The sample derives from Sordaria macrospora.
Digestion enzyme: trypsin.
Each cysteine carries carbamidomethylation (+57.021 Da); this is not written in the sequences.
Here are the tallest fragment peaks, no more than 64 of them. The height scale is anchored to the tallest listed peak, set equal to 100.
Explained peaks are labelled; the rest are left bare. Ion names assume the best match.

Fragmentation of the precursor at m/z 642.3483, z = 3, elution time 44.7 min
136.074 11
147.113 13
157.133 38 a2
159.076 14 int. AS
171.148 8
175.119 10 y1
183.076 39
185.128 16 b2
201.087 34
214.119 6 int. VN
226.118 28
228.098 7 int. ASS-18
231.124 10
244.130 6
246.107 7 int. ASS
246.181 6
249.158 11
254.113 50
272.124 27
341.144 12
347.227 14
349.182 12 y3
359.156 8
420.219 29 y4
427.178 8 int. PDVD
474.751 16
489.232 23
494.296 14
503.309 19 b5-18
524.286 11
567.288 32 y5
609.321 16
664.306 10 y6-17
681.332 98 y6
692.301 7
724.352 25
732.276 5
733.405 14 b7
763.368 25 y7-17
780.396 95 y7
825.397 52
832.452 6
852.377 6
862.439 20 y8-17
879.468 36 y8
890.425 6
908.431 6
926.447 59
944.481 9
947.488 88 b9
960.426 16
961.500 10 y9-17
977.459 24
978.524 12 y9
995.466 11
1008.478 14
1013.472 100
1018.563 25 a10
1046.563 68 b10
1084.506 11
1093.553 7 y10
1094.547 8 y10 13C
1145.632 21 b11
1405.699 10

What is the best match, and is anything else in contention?
1) AIAKHPDVDVVVNFASSR - 0.99

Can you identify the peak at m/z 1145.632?
You are looking at b11 at m/z 1145.632, which corresponds to the first 11 residues (AIAKHPDVDVV), charge 1+.

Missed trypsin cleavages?
1 skipped, after K4.

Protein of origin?
ATP citrate synthase (acl1, A0A8S8ZNB4), residues 119 to 136.

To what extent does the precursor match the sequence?
Using the theoretical m/z of 642.3462, one obtains an error of +3.3 ppm.